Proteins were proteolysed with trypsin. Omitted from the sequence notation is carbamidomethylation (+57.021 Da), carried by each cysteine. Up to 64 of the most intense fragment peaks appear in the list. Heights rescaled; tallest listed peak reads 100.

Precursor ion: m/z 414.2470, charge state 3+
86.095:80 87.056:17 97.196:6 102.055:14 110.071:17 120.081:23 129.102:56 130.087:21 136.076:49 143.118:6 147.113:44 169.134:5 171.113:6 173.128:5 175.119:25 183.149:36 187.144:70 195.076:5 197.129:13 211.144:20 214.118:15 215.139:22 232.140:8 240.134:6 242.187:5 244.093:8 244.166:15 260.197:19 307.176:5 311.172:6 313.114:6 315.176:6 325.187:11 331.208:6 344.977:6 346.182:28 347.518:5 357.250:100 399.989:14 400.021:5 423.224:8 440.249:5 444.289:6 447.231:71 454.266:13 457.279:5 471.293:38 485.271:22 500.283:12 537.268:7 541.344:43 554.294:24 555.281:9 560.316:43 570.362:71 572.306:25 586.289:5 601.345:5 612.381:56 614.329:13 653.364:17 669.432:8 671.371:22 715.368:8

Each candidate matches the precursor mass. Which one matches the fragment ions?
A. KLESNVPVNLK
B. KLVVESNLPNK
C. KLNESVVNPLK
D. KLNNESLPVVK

C fits best.

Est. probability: 99%
Annotated peaks:
ion	m/z
immonium L/I	86.095
immonium N	87.056
immonium E	102.055
y1-H2O	129.102
y1-NH3	130.087
y1	147.113
b2	242.187
y2	260.197
internal VNP	311.172
internal NPL	325.187
y3	357.250
y4-NH3	454.266
a4	457.279
y4	471.293
b4	485.271
y9²⁺	500.283
b5-H2O	554.294
b5-NH3	555.281
y5	570.362
b5	572.306
b6-H2O	653.364
y6	669.432
b6	671.371